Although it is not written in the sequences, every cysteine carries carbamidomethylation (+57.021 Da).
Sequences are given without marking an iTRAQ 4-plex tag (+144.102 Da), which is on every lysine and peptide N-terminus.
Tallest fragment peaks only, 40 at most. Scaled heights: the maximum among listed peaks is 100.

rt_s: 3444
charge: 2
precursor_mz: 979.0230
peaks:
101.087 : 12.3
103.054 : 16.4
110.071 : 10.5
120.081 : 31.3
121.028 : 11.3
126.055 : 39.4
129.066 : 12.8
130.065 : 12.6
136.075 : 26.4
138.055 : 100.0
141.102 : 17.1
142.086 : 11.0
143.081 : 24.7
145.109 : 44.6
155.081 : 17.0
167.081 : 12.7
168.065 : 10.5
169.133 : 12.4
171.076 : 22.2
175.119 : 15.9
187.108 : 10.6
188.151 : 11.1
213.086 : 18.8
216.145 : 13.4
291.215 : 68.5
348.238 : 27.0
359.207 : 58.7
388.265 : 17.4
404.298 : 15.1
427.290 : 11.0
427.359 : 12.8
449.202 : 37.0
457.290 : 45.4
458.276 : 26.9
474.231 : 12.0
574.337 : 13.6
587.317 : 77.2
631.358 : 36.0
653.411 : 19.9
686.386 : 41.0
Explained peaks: intact tag at 145.109; y1 at 291.215; y2 at 348.238; b2 at 359.207; b3 at 458.276; y4 at 574.337; b4 at 587.317; y5 at 631.358; b5 at 686.386
Candidate sequences:
1. VDVEVPDVSLEGPEGK [firm, 99%]
Modified residues: only the fixed ones
Molecular formula: C80[13C]6H141N19[15N]2O30
Backbone bonds with an ion: 8 of 15
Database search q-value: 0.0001
Source protein: Neuroblast differentiation-associated protein AHNAK (AHNAK, Q09666)
Measured neutral mass: 1956.031 Da

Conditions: The sample was taken from Homo sapiens. Digestion of the proteins employed trypsin. Instrument: LTQ Orbitrap, HCD.